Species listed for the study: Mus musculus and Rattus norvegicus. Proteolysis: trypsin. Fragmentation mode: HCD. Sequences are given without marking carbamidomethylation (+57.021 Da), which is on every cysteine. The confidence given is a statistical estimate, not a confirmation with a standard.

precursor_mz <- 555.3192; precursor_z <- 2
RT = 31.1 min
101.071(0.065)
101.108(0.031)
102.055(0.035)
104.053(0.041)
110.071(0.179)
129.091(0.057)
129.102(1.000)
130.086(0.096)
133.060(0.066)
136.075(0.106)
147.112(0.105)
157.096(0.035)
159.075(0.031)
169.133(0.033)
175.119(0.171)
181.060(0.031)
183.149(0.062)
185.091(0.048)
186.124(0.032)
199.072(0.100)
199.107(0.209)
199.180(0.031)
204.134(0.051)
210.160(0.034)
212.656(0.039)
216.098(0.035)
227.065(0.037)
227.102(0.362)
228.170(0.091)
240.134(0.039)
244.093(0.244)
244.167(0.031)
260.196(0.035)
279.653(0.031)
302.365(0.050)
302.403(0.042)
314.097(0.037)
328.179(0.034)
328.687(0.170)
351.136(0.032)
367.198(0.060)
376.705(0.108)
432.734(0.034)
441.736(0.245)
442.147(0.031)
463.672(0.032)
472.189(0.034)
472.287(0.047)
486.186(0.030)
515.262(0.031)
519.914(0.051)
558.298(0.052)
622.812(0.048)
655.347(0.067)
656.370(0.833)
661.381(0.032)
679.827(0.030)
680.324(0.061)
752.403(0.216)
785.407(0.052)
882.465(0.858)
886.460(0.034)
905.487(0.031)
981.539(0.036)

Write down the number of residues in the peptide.
10 residues.

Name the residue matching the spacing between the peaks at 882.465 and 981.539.
Here the gap is 99.074, a match for valine (V) with its residue mass of 99.068.

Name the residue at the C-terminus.
Residue: arginine (R).

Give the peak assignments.
175.119 [y1 +R], 472.287 [y4 +PVT], 656.370 [y6 +PS], 328.687 [y6++], 785.407 [y7 +E], 882.465 [y8 +P], 441.736 [y8++], 981.539 [y9 +V], 228.170 [b2 +KV], 432.734 [y8-H2O++], 210.160 [b2-H2O], 101.108 [a1], 102.055 [imm. E]

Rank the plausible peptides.
KVPEPSPVTR
ID confidence: 0.99